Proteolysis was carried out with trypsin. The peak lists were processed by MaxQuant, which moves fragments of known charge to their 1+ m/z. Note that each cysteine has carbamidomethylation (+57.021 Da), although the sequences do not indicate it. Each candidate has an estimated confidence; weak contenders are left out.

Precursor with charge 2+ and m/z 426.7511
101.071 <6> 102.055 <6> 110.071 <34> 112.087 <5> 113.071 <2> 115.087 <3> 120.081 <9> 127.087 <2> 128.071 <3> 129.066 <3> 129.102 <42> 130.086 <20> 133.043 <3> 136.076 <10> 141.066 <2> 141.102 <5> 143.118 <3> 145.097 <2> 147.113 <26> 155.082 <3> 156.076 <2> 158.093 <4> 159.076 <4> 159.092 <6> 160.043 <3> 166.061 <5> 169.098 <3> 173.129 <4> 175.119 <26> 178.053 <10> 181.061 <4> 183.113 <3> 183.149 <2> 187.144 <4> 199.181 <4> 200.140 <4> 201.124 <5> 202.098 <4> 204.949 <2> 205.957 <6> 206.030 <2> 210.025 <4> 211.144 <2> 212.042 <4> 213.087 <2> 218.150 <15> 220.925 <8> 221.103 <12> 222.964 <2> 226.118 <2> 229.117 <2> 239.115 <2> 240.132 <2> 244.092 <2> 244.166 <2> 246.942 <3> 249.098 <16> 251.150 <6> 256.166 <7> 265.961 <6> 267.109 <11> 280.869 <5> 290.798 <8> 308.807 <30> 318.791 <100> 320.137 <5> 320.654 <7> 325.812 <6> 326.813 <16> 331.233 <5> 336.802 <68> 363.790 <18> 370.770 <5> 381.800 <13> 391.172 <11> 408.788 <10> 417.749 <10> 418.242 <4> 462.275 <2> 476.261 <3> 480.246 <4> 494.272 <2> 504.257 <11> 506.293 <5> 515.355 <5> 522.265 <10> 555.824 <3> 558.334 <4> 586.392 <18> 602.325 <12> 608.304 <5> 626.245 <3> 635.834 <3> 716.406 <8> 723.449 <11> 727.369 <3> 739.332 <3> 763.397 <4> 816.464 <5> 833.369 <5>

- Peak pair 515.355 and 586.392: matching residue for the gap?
  Gap 71.037: alanine (A), residue mass 71.037.

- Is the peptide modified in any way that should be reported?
  None to report.

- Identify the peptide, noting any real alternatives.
  EHAALLAK - near certain

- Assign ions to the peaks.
  129.102	y1-H2O
110.071	immonium H
147.113	y1
130.086	y1-NH3
586.392	y6
249.098	b2-H2O
218.150	y2
723.449	y7
391.172	b4-H2O
267.109	b2
504.257	b5-H2O
522.265	b5
417.749	parent-H2O++
256.166	AAL internal
102.055	a1
201.124	y2-NH3
515.355	y5
320.137	b3-H2O
331.233	y3
200.140	y2-H2O
494.272	a5
239.115	a2

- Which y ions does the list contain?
  y1, y2, y3, y5, y6 and y7.

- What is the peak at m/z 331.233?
  For m/z 331.233, the assignment is y3: the last 3 residues (LAK), charge 1+.

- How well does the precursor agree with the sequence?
  Calc. m/z 426.7505, error +1.3 ppm.